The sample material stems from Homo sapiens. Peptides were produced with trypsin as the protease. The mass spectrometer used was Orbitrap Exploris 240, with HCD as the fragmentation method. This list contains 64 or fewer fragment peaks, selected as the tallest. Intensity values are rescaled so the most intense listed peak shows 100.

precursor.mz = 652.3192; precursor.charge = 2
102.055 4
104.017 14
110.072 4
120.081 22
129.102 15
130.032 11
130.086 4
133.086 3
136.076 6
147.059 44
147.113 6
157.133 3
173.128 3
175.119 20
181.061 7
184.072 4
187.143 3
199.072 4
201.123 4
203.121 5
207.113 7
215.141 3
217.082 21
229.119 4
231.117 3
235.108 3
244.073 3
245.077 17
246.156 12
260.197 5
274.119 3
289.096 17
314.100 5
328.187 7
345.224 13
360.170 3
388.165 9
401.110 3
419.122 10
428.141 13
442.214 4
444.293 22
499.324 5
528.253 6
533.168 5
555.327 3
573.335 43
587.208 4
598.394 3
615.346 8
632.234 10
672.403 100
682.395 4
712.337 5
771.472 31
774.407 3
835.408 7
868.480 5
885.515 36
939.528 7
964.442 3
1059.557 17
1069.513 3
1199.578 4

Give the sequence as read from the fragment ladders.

The neutral mass calculated from the precursor m/z 652.3192 and charge 2+ is 1302.624 Da.

The y ions, taken from the C-terminus, build up from water plus a proton (19.018):
y1 175.119: +156.101 = R
y2 246.156: +71.037 = A
y3 345.224: +99.068 = V
y4 444.293: +99.069 = V
y5 573.335: +129.042 = E
y6 672.403: +99.068 = V
y7 771.472: +99.069 = V
y8 885.515: +114.043 = N
y(n) 1059.557: +174.042 = a gap, left open
MH+ minus the last y ion: 244.07 = perhaps D + E, or M(+15.99) + P (order unknown)

b series, reading in from the N-terminus, initial value a proton (1.007):
b2 245.077: +244.070 = perhaps D + E, or M(+15.99) + P (order unknown)
b(n) 419.122: +174.045 = possibly S + S
b(n) 533.168: +114.046 = N
b(n) 632.234: +99.066 = V

Together the steps give [gap 244.070][gap 174.045]NVVEVVAR, with each open stretch written as its mass.

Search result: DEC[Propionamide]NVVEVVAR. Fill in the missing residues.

244.070: DE, 244.070 by calculation
174.045: C[Propionamide], 174.046 by calculation
Calculated mass 1302.624 Da; observed 1302.624 Da.

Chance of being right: 0.90
Fragment ions: y1 = 175.119, y2 = 246.156, y3 = 345.224, y4 = 444.293, y5 = 573.335, y6 = 672.403, y7 = 771.472, y8 = 885.515, y9 = 1059.557, b2 = 245.077, b3 = 419.122, b4 = 533.168, b5 = 632.234, y5-H2O = 555.327, b3-H2O = 401.110, a2 = 217.082, internal VE-CO = 201.123, internal VE = 229.119, internal C[Propionamide]N = 289.096, internal VVE = 328.187, internal C[Propionamide]NV = 388.165, imm(E) = 102.055